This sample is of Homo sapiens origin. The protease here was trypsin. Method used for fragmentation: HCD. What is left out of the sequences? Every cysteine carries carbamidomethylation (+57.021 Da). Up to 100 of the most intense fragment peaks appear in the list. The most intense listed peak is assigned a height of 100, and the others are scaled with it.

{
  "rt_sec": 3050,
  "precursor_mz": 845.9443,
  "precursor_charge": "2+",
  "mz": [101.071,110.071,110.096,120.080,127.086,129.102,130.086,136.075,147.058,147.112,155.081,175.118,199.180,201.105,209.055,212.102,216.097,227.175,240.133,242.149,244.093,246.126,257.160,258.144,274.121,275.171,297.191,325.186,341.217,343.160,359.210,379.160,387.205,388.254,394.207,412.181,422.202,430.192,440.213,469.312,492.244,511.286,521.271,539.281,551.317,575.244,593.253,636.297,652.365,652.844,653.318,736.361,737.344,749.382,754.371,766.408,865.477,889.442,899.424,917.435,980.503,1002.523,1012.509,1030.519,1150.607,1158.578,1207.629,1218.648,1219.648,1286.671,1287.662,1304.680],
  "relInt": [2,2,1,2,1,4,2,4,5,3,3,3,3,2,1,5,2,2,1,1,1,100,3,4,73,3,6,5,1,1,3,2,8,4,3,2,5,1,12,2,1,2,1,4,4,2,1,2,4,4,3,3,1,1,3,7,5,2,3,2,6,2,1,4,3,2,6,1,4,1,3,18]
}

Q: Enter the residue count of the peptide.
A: The peptide has 15 residues.

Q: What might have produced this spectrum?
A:
1. (+43.01)-MVIPGGIDVNTYLQK - 0.99

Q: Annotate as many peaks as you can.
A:
Q immonium 101.07
internal PG-CO 127.09
y1-H2O+ 129.10
y1-NH3+ 130.09
Y immonium 136.08
a1+ 147.06
y1+ 147.11
internal PG 155.08
internal PGG 212.10
internal NT 216.10
internal LQ 242.15
a2+ 246.13
y2-H2O+ 257.16
y2-NH3+ 258.14
b2+ 274.12
y2+ 275.17
internal IPGG 325.19
internal GGID 343.16
a3+ 359.21
internal NTY 379.16
b3+ 387.21
y3+ 388.25
internal DVNT 430.19
internal PGGID 440.21
internal NTYL 492.24
internal PGGIDV 539.28
y4+ 551.32
y5+ 652.37
y12++ 652.84
y6-NH3+ 749.38
y6+ 766.41
y7+ 865.48
y8+ 980.50
y10+ 1150.61
y11+ 1207.63
y12-H2O+ 1286.67
y12-NH3+ 1287.66
y12+ 1304.68

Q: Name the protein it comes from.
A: Dihydropyrimidinase-related protein 1 (CRMP1, Q14194), residues 64 to 78.

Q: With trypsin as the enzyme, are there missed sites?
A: Zero missed sites.

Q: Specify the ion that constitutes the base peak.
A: m/z 246.126 is identified as a2+, representing the first 2 residues (MV), charge 1+, minus CO.

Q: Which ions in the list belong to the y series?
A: y1, y2, y3, y4, y5, y6, y7, y8, y10, y11 and y12.